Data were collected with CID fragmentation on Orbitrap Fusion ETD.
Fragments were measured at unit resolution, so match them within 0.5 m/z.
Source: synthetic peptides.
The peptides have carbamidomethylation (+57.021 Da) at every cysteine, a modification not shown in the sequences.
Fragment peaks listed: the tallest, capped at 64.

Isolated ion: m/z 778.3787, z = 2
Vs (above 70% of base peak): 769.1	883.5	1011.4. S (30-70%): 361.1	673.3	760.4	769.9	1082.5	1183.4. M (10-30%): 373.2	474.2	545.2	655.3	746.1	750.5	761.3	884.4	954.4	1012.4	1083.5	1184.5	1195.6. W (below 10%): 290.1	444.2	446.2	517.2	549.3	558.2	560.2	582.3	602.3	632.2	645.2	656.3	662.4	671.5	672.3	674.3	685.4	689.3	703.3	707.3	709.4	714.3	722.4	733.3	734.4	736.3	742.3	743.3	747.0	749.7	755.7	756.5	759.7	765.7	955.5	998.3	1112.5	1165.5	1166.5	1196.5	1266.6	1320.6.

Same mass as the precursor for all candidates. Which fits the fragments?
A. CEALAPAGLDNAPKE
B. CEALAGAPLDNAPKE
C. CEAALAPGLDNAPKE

B. Matched b and y ion counts: 17 for A, 19 for B and 15 for C.

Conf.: 0.99
Assigned peaks: b2 (290.1), b3 (361.1), y3 (373.2), y4 (444.2), a4 (446.2), b4 (474.2), a5 (517.2), b5 (545.2), y5 (558.2), b6 (602.3), b7-H2O or y6-H2O (655.3), y6 or b7 (673.3), y14-H2O++ (689.3), parent-H2O++ (769.1), y8 (883.5), y8 iso1 (884.4), y9 (954.4), y9 iso1 (955.5), b10 (998.3), y10 (1011.4), y10 iso1 (1012.4), y11 (1082.5), y11 iso1 (1083.5), b11 (1112.5), b12-H2O (1165.5), b12-NH3 (1166.5), b12 (1183.4), b12 iso1 (1184.5), y12 (1195.6), y12 iso1 (1196.5), y13 (1266.6)